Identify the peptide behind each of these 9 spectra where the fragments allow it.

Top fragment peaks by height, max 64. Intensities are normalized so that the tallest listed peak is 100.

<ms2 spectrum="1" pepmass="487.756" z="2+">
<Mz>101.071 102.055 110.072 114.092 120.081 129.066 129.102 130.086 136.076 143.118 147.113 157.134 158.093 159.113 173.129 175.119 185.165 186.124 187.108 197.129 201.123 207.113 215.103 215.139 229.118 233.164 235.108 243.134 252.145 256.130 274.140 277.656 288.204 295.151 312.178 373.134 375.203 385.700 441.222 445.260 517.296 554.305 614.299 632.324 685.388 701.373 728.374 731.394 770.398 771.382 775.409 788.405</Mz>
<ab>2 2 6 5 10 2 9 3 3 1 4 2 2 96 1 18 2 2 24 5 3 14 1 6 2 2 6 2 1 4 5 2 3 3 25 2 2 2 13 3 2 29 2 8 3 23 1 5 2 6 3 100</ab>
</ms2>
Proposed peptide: SVSFLEHR
Estimated confidence: 99%
Competing matches: n/a
Modifications: none
Formula: C43H67N13O13
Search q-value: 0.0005
Source protein: Acetyl-CoA carboxylase, putative (Tb08.10K10.720, Q57YR7)
Protein positions: 1195-1202
Identified fragments: 102.055 -> imm(E), 110.072 -> imm(H), 120.081 -> imm(F), 158.093 -> y1-NH3, 159.113 -> a2, 175.119 -> y1, 187.108 -> b2, 207.113 -> internal-SF-CO, 215.139 -> internal-LE-CO, 235.108 -> internal-SF, 243.134 -> internal-LE, 256.130 -> b3-H2O, 274.140 -> b3, 277.656 -> y4++, 295.151 -> y2-NH3, 312.178 -> y2, 385.700 -> y6-H2O++, 441.222 -> y3, 554.305 -> y4, 701.373 -> y5, 770.398 -> y6-H2O, 771.382 -> y6-NH3, 788.405 -> y6

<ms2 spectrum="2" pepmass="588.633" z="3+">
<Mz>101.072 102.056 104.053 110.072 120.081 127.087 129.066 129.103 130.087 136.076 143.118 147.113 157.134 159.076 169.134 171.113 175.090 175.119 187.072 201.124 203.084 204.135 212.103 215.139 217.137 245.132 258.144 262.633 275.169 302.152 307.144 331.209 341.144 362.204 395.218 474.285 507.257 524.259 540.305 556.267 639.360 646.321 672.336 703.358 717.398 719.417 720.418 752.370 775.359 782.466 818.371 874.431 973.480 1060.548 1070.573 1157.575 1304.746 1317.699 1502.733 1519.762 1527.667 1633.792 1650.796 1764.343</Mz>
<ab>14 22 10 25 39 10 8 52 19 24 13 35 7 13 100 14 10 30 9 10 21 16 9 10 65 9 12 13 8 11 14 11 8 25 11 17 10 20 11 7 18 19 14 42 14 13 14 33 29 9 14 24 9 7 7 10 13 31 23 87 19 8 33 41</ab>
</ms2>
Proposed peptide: LMSDTEQNKELLSQK
Estimated confidence: 90%
Competing matches: n/a
Modifications: none
Formula: C73H126N20O28S
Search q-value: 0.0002
Source protein: Uncharacterized protein (Tb06.26G9.590, Q587C1)
Protein positions: 342-356
Identified fragments: 101.072 -> imm(Q), 102.056 -> imm(E), 104.053 -> imm(M), 129.103 -> y1-H2O, 130.087 -> y1-NH3, 147.113 -> y1, 217.137 -> a2, 245.132 -> b2, 258.144 -> y2-NH3, 275.169 -> y2, 362.204 -> y3, 507.257 -> y13+++, 1070.573 -> y9-NH3, 1317.699 -> y11, 1502.733 -> y13-NH3, 1519.762 -> y13, 1633.792 -> y14-NH3, 1650.796 -> y14

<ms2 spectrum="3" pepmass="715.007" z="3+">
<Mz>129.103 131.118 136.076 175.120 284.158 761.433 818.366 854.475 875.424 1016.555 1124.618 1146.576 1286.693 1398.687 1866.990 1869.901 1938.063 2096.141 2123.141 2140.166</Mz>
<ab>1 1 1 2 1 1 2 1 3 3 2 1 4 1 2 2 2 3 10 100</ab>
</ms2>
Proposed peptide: LC(cam)GGNDKPLEQIEEEQQR
Estimated confidence: 60%
Competing matches: n/a
Identified fragments: 175.120 -> y1, 818.366 -> y6, 1398.687 -> y11, 1869.901 -> y16

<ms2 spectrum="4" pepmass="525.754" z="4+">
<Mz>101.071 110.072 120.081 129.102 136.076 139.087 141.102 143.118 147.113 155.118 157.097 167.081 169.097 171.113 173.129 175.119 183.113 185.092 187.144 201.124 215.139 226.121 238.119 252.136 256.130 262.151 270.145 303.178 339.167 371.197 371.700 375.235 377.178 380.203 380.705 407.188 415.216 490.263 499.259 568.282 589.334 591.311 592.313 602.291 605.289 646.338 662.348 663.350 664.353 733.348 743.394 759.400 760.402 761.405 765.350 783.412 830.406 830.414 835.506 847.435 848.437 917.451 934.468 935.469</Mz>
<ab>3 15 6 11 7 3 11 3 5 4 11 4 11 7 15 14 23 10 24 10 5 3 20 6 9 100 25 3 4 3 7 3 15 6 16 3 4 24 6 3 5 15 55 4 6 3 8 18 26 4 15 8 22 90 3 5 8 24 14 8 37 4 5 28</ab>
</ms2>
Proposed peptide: TPTGGTAAHFAASM(ox)GHVDTVR
Estimated confidence: 90%
Competing matches: n/a
Modifications: oxidation on M14
Formula: C88H138N28O30S
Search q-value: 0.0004
Source protein: Ankyrin repeat protein (Tb11.02.2520, Q385S7)
Protein positions: 107-127
Identified fragments: 110.072 -> imm(H), 120.081 -> imm(F), 171.113 -> a2, 175.119 -> y1, 339.167 -> b4-H2O, 375.235 -> y3, 490.263 -> y4, 589.334 -> y5, 783.412 -> y7

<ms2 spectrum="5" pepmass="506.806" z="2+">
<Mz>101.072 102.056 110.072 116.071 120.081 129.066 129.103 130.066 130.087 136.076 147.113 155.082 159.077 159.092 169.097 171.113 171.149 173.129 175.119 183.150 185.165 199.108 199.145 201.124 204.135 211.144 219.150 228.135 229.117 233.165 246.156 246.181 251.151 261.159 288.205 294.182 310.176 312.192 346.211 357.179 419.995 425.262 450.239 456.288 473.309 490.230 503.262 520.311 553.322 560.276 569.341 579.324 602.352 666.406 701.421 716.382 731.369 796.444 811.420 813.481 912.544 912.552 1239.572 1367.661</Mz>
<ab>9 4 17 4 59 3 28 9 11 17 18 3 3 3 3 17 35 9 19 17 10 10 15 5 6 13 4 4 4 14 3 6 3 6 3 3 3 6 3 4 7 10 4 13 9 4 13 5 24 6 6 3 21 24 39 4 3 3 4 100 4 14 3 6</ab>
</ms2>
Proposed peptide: TPLVEVQVK
Estimated confidence: 99%
Competing matches: n/a
Modifications: none
Formula: C46H81N11O14
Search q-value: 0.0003
Source protein: 3-oxoacyl-[acyl-carrier-protein] reductase (Tb10.389.1850, Q389E9)
Protein positions: 189-197
Identified fragments: 101.072 -> imm(Q), 102.056 -> imm(E), 129.103 -> y1-H2O, 130.087 -> y1-NH3, 147.113 -> y1, 171.113 -> a2, 199.108 -> b2, 246.181 -> y2, 294.182 -> b3-H2O, 312.192 -> b3, 357.179 -> internal-EVQ, 473.309 -> y4, 602.352 -> y5, 701.421 -> y6

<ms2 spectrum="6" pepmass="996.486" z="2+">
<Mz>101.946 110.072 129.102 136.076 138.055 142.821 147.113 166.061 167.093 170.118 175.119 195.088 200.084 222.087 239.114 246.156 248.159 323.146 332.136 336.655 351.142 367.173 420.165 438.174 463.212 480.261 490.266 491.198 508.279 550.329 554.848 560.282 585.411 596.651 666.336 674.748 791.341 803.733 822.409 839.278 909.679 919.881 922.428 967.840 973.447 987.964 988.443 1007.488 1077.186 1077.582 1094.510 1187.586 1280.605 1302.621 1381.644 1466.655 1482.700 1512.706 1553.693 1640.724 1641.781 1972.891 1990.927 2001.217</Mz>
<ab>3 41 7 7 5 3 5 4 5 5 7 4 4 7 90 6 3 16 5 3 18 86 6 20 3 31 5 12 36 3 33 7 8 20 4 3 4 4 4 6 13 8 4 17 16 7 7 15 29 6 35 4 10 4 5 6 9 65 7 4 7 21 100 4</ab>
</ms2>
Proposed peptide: THQLPNNTIFC(cam)GTPYTK
Estimated confidence: 99%
Competing matches: n/a
Modifications: carbamidomethylation on C11
Formula: C88H134N24O27S
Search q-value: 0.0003
Source protein: Clathrin heavy chain (Tb10.70.0830, Q38B01)
Protein positions: 297-313
Identified fragments: 110.072 -> imm(H), 129.102 -> y1-H2O, 136.076 -> imm(Y), 147.113 -> y1, 239.114 -> b2, 248.159 -> y2, 367.173 -> b3, 480.261 -> b4, 490.266 -> y4-H2O, 508.279 -> y4, 560.282 -> b5-NH3, 666.336 -> y6, 973.447 -> y8, 987.964 -> p-NH3++, 1187.586 -> y10, 1512.706 -> y13

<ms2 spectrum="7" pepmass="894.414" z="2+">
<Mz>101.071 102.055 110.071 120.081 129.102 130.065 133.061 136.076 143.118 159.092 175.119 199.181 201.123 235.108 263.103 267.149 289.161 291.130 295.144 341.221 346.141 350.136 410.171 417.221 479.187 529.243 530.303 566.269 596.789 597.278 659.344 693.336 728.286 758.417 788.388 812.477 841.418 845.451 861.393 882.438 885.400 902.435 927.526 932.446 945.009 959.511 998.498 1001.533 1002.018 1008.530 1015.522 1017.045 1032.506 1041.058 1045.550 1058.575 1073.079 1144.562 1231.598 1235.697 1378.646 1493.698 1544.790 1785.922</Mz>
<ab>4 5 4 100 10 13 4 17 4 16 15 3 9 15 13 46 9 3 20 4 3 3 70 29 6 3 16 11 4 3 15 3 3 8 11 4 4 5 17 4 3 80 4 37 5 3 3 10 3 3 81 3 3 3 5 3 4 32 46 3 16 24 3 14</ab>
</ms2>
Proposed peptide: FFDFSEINEEIQNR
Estimated confidence: 99%
Competing matches: n/a
Modifications: none
Formula: C80H114N20O27
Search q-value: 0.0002
Identified fragments: 101.071 -> imm(Q), 102.055 -> imm(E), 120.081 -> imm(F), 175.119 -> y1, 235.108 -> internal-FS, 263.103 -> internal-FD, 267.149 -> a2, 289.161 -> y2, 295.144 -> b2, 350.136 -> internal-DFS, 410.171 -> b3, 417.221 -> y3, 530.303 -> y4, 659.344 -> y5, 788.388 -> y6, 885.400 -> p-H2O++, 902.435 -> y7, 998.498 -> y8-NH3, 1015.522 -> y8, 1144.562 -> y9, 1231.598 -> y10, 1378.646 -> y11, 1493.698 -> y12

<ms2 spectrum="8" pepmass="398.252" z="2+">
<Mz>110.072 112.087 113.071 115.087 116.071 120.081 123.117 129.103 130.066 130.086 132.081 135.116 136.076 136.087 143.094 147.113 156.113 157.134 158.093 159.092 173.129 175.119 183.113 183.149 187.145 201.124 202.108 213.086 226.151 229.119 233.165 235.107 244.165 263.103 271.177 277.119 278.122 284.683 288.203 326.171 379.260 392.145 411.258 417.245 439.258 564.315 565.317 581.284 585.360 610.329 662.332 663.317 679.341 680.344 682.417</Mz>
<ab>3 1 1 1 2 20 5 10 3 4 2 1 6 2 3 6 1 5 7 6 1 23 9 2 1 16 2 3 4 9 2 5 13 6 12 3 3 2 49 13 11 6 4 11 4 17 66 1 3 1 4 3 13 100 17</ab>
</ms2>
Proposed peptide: IPDLIPK
Estimated confidence: 90%
Competing matches: n/a
Modifications: none
Formula: C38H66N8O10
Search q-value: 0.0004
Source protein: C3H1-type domain-containing protein (Tb11.46.0009, Q386W1)
Protein positions: 14-20
Identified fragments: 129.103 -> y1-H2O, 130.086 -> y1-NH3, 147.113 -> y1, 183.149 -> a2, 244.165 -> y2, 326.171 -> b3, 411.258 -> a4, 439.258 -> b4, 585.360 -> y5, 682.417 -> y6

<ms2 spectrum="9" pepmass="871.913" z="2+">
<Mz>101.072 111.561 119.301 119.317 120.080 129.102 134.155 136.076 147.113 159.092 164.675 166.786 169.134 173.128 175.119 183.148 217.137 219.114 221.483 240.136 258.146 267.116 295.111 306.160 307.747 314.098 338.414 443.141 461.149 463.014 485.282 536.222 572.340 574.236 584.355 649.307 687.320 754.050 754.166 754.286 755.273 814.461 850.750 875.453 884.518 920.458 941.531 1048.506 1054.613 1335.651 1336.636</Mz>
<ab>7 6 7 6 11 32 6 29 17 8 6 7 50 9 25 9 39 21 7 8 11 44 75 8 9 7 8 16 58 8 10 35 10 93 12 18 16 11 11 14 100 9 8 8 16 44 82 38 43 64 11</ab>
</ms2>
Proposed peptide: YMIGTEQGTILSC(cam)NR
Estimated confidence: 99%
Competing matches: n/a
Modifications: carbamidomethylation on C13
Formula: C72H119N21O25S2
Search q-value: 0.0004
Source protein: Dynein, putative (Tb11.01.5910, Q382A7)
Protein positions: 344-358
Identified fragments: 101.072 -> imm(Q), 136.076 -> imm(Y), 175.119 -> y1, 267.116 -> a2, 295.111 -> b2, 536.222 -> y4, 649.307 -> y5, 920.458 -> y8, 1048.506 -> y9, 1335.651 -> y12

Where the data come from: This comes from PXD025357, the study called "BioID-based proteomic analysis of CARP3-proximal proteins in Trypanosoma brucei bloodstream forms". In terms of species, the sample is from Trypanosoma brucei. Cleavage enzyme: trypsin. Note that the instrument was Q Exactive. Charge deconvolution was applied to those fragments whose charge was readable.